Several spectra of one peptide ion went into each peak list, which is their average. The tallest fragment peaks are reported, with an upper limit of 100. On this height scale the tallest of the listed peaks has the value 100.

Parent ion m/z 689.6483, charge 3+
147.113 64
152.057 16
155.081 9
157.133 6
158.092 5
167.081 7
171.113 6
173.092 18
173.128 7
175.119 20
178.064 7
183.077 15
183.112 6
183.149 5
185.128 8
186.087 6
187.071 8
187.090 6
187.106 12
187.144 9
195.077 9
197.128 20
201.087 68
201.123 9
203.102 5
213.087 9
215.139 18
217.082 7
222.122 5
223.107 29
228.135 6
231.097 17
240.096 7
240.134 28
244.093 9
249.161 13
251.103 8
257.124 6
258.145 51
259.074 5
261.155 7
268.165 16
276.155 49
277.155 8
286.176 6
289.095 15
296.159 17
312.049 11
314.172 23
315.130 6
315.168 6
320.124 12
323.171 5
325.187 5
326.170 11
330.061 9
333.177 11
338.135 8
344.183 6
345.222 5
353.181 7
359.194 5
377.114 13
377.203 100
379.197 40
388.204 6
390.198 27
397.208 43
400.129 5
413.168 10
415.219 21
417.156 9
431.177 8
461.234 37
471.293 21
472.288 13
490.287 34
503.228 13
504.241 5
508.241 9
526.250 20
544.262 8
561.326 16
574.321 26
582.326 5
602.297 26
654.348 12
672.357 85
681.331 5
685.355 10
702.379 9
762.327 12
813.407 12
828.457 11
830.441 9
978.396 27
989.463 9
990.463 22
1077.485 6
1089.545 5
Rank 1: KQMDVC[+57.0215]TDVC[+57.0215]QQIAGGEK 99%
Formula: C82H139N25O31S3
Calculated monoisotopic mass: 2065.9231 Da
Explained intensity: 33%
Bonds covered: 14 of 17
Residues the ladder does not order: K1-M3, T7-D8
Fragment annotation:
| m/z | ion |
|---|---|
| 147.11 | y1 |
| 186.09 | int(AGG) |
| 187.09 | y4-NH3^2+ |
| 240.13 | b2-NH3 |
| 244.09 | int(GGE) |
| 258.15 | y2-H2O |
| 276.16 | y2 |
| 277.16 | y2 13C |
| 315.13 | int(AGGE) |
| 315.17 | y3-H2O |
| 333.18 | y3 |
| 377.11 | int(C[+57.0215]TD) |
| 388.20 | b3 |
| 390.20 | y4 |
| 417.16 | int(C[+57.0215]QQ) |
| 461.23 | y5 |
| 503.23 | b4 |
| 504.24 | b4 13C |
| 574.32 | y6 |
| 602.30 | b5 |
| 685.36 | y7-NH3 |
| 702.38 | y7 |
| 762.33 | b6 |
| 813.41 | y8-NH3 |
| 830.44 | y8 |
| 978.40 | b8 |
| 990.46 | y9 |
| 1089.55 | y10 |

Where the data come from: The sample comes from Escherichia coli. Fragmentation = HCD.